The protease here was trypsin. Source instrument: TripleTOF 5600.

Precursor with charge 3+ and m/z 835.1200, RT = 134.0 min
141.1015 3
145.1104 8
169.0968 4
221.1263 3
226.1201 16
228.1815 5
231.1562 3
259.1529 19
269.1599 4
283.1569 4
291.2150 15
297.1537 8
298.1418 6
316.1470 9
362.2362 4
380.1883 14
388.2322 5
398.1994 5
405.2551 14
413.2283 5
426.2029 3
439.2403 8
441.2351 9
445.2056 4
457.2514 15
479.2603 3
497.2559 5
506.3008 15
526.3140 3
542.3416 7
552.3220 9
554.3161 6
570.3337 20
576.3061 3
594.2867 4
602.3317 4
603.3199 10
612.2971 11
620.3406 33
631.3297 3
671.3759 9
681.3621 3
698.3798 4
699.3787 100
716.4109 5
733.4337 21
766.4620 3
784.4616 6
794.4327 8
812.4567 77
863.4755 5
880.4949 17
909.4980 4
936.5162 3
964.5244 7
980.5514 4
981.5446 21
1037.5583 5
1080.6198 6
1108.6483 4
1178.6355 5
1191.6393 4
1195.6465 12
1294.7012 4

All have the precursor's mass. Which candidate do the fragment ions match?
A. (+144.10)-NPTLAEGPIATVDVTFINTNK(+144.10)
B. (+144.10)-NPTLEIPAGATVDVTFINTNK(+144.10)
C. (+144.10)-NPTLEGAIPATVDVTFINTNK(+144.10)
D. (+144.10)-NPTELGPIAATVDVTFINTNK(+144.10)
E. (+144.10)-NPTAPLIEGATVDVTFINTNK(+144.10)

B
Matching the b and y ions to the spectrum gives 15 for A, 18 for B, 16 for C, 15 for D and 15 for E.

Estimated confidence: almost certain, 99%
Ion assignments:
y1: 291.22
y2: 405.26
y3: 506.30
y4: 620.34
y5: 733.43
y6: 880.49
y7: 981.54
y8: 1080.62
y9: 1195.65
y10: 1294.70
y11++: 698.38
b1: 259.15
b3: 457.25
b4: 570.33
b5: 699.38
b6: 812.46
b8: 980.55
b9: 1037.56
y2-NH3: 388.23
y4-H2O: 602.33
y4-NH3: 603.32
y5-NH3: 716.41
y6-NH3: 863.48
y7-NH3: 964.52
y9-NH3: 1178.64
b3-H2O: 439.24
b4-H2O: 552.32
b5-H2O: 681.36
b11-H2O: 1191.64
a1: 231.16
a4: 542.34
a6: 784.46
int PA-CO: 141.10
int PA: 169.10
int PAGA: 297.15
int TVD: 316.15
int PAGAT: 398.20
int PTLE: 441.24
int PTLEI: 554.32
tag ion: 145.11